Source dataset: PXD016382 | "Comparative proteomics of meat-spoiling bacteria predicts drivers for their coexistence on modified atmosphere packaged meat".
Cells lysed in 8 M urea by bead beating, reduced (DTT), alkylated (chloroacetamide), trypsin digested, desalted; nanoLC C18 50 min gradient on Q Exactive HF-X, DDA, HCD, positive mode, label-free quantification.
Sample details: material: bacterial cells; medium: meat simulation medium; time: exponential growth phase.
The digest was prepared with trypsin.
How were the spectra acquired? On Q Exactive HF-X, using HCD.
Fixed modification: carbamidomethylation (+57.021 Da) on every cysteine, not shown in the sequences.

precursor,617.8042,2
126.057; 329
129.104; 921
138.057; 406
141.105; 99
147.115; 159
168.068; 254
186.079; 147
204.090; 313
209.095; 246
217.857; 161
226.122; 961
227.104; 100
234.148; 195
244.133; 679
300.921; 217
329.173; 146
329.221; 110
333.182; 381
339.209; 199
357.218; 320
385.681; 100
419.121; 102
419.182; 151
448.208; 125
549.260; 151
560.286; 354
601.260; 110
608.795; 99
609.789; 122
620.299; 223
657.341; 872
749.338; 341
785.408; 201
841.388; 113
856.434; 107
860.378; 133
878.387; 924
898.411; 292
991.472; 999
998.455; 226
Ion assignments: 129.10 y1-H2O, 147.12 y1, 226.12 b2-H2O, 227.10 b2-NH3, 244.13 b2, 329.22 a3, 333.18 y3, 339.21 b3-H2O, 357.22 b3, 448.21 y4, 549.26 y5, 560.29 y10++, 608.80 parent-H2O++, 620.30 y6, 749.34 y7, 860.38 y8-H2O, 878.39 y8, 991.47 y9
Candidate: DKIEEATDGEK - very strong
Elemental formula: C50H83N13O23
Calculated monoisotopic mass: 1233.5725 Da
Precursor mass error: +17.3 ppm
Share of listed intensity explained: 59%
Precursor neutral mass: 1233.594 Da
Residues whose order the peaks leave open: G9-E10